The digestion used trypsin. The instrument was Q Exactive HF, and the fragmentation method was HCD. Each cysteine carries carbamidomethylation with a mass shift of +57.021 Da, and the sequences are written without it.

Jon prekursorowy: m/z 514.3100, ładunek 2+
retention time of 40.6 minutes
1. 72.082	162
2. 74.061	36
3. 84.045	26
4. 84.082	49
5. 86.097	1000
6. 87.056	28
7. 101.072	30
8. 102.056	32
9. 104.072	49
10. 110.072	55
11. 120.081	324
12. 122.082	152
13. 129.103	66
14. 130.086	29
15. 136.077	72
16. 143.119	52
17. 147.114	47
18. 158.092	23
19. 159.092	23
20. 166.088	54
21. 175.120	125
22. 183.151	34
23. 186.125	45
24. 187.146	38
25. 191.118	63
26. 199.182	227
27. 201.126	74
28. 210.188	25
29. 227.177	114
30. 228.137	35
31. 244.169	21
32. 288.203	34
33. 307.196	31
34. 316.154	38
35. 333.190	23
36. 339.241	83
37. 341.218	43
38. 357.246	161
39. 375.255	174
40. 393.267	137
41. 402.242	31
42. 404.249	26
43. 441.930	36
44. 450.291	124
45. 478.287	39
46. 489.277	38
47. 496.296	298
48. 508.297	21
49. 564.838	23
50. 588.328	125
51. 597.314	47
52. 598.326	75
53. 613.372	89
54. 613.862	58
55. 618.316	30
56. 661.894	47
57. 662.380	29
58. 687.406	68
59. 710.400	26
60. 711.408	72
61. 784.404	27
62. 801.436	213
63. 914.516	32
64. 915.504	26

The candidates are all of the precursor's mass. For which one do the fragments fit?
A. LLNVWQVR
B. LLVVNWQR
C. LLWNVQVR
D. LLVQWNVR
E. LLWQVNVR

LLNVWQVR, option A. How many b and y ions does each candidate match? 8 for A, 4 for B, 5 for C, 4 for D and 4 for E.

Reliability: 99%
Matched peaks: immonium V 72.08 | immonium Q-NH3 84.05 | immonium L/I 86.10 | immonium N 87.06 | immonium Q 101.07 | y1-NH3 158.09 | immonium W 159.09 | y1 175.12 | a2 199.18 | b2 227.18 | internal LN 228.14 | b3 341.22 | y3 402.24 | y4 588.33 | y5 687.41 | y6-NH3 784.40 | y6 801.44 | y7 914.52